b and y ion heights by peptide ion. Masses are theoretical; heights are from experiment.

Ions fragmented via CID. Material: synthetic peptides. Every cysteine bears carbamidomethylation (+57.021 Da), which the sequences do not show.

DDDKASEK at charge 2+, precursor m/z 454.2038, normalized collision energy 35
* 147.113 89 y1
* 217.616 15 y4++
* 231.061 134 b2
* 276.155 60 y2
* 281.663 164 y5++
* 339.177 999 y6++
* 346.088 45 b3
* 363.187 194 y3
* 381.151 89 b7++
* 396.690 865 y7++
* 434.225 328 y4
* 474.183 30 b4
* 545.220 104 b5
* 562.320 313 y5
* 632.252 164 b6
* 677.346 179 y6
* 761.295 134 b7

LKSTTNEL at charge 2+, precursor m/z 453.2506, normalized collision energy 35
* 132.102 110 y1
* 242.186 589 b2
* 261.145 90 y2
* 323.182 20 b6++
* 329.218 70 b3
* 375.187 190 y3
* 387.703 569 b7++
* 396.709 60 y7++
* 430.266 829 b4
* 476.235 190 y4
* 531.314 210 b5
* 577.283 70 y5
* 645.357 270 b6
* 664.315 829 y6
* 774.399 999 b7
* 792.410 190 y7

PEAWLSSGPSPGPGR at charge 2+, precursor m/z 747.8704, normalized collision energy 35
* 227.103 53 b2
* 298.140 213 b3
* 329.193 67 y3
* 334.180 13 y7++
* 386.215 27 y4
* 406.206 40 y9++
* 483.267 599 y5
* 484.219 346 b4
* 506.265 27 y11++
* 570.299 80 y6
* 597.303 346 b5
* 599.304 93 y12++
* 634.823 107 y13++
* 667.352 413 y7
* 684.335 346 b6
* 699.344 67 y14++
* 724.374 506 y8
* 771.367 80 b7
* 811.406 386 y9
* 828.389 133 b8
* 898.438 999 y10
* 925.441 27 b9
* 1011.522 506 y11
* 1012.473 413 b10
* 1109.526 13 b11
* 1166.548 53 b12
* 1197.601 160 y12
* 1268.638 186 y13
* 1320.622 40 b14
* 1397.681 27 y14

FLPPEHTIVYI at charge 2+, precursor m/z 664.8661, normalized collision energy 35
* 261.160 40 b2
* 295.165 120 y2
* 373.216 20 y6++
* 394.234 20 y3
* 437.737 20 y7++
* 455.265 50 b4
* 468.253 10 b8++
* 507.318 20 y4
* 517.787 40 b9++
* 534.790 999 y9++
* 591.332 30 y10++
* 599.319 240 b10++
* 608.365 40 y5
* 935.499 50 b8
* 1034.567 180 b9
* 1068.572 180 y9
* 1197.630 10 b10

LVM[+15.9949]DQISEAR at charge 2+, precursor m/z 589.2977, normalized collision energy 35
* 175.119 30 y1
* 213.160 100 b2
* 246.156 130 y2
* 360.195 110 b3
* 375.199 140 y3
* 462.231 579 y4
* 475.222 100 b4
* 483.221 999 y8++
* 532.756 170 y9++
* 575.315 280 y5
* 603.281 100 b5
* 703.373 150 y6
* 716.365 250 b6
* 803.397 70 b7
* 818.400 370 y7
* 932.439 80 b8
* 965.436 599 y8
* 1003.477 80 b9

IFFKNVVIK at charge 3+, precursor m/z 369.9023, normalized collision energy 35
* 260.197 30 y2
* 261.160 130 b2
* 350.739 20 y6++
* 359.265 50 y3
* 424.274 999 y7++
* 497.808 380 y8++
* 572.377 20 y5

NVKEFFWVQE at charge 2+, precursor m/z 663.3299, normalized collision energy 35
* 214.119 50 b2
* 276.119 320 y2
* 342.214 40 b3
* 375.187 250 y3
* 471.256 60 b4
* 476.240 110 b7++
* 525.774 450 b8++
* 556.774 30 y8++
* 561.267 529 y4
* 589.803 679 b9++
* 606.308 50 y9++
* 618.325 360 b5
* 708.335 260 y5
* 765.393 629 b6
* 855.404 70 y6
* 951.472 809 b7
* 984.446 90 y7
* 1050.541 999 b8
* 1112.541 250 y8
* 1178.599 140 b9

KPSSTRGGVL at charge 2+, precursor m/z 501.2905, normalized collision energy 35
* 226.155 190 b2
* 357.698 40 b7++
* 386.209 20 b8++
* 400.219 30 b4
* 435.743 300 b9++
* 437.243 939 y9++
* 602.362 40 y6
* 657.368 10 b6
* 689.394 150 y7
* 776.426 460 y8
* 870.479 20 b9
* 873.479 999 y9